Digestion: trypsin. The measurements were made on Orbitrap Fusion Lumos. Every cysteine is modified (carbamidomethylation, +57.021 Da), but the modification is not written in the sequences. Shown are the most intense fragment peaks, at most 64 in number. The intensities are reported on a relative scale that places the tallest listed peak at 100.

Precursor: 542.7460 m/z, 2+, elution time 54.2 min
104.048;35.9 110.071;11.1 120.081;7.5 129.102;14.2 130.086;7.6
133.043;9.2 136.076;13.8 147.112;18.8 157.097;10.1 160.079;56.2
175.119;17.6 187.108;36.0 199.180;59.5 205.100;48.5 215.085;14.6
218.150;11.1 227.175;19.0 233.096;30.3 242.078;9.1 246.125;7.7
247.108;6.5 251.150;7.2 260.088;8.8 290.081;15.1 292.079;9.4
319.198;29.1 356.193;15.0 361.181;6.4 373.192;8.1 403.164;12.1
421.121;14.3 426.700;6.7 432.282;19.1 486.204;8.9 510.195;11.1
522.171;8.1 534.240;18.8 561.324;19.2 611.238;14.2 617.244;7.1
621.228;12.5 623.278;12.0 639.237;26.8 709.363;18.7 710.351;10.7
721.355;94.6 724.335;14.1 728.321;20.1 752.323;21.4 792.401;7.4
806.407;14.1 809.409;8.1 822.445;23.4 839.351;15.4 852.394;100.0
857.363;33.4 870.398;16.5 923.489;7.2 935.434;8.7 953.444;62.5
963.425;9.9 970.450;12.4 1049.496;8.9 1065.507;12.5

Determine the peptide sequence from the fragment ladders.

The precursor, m/z 542.7460 with charge state 2+, has neutral mass 1083.477 Da.

y ions read from the C-terminal end; the starting point is water plus a proton (19.018):
y1 147.112: +128.094 = K
y2 218.150: +71.038 = A
y3 319.198: +101.048 = T
y4 432.282: +113.084 = L/I
y5 561.324: +129.042 = E
y6 721.355: +160.031 = C(+57.02)
y7 852.394: +131.039 = M
y8 953.444: +101.050 = T
Delta mass, final y ion to intact peptide (MH+): 131.04 = M

matched_peptide = MTMCELTAK; calculated_mass = 1083.476 Da. Telling L from I takes more than these masses.

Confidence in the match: 0.99
Explained peaks:
- y7, 852.394
- y6, 721.355
- y8, 953.444
- a2, 205.100
- b2, 233.096
- y3, 319.198
- y5, 561.324
- y4, 432.282
- y1, 147.112
- b2-H2O, 215.085
- internal MCE, 421.121
- y1-H2O, 129.102
- internal CEL, 403.164
- y2, 218.150
- C(cam) immonium, 133.043
- y8-H2O, 935.434
- internal TMCE, 522.171
- y1-NH3, 130.086
- y7^2, 426.700
- y6^2, 361.181